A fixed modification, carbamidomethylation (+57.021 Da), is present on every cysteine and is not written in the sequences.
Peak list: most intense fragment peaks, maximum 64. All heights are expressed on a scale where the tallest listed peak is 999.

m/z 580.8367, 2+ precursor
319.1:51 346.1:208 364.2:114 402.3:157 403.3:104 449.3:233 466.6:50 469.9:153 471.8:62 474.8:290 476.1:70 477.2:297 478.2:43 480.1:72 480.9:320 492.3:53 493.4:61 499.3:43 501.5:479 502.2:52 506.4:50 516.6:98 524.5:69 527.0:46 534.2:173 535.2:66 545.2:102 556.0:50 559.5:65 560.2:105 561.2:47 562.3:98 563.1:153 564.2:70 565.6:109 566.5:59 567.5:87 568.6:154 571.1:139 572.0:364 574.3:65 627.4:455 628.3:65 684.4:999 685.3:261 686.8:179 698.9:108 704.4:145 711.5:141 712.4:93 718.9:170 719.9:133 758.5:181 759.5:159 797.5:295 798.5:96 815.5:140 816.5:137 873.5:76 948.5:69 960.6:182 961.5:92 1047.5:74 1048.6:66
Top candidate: ISYIGPLELR
ID confidence: firm
Molecular formula: C54H89N13O15
Calculated mass: 1159.6601 Da
Error: -1.1 ppm
Peaks accounted for: [(684.4, "y6"), (627.4, "y5"), (572.0, "parent-H2O++"), (480.9, "y8++"), (477.2, "b4"), (797.5, "y7"), (685.3, "y6 13C"), (449.3, "a4"), (346.1, "b3-H2O"), (960.6, "y8"), (534.2, "b5"), (364.2, "b3"), (798.5, "y7 13C"), (961.5, "y8 13C"), (873.5, "b8"), (1047.5, "y9"), (524.5, "y9++"), (535.2, "b5 13C"), (628.3, "y5 13C"), (506.4, "a5"), (478.2, "b4 13C")]

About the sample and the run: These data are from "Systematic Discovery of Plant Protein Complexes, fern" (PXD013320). The sample is from Ceratopteris richardii. Proteins were cut into peptides with trypsin. MS instrument: Orbitrap Fusion. Low-resolution MS/MS; allow 0.5 m/z on fragment masses.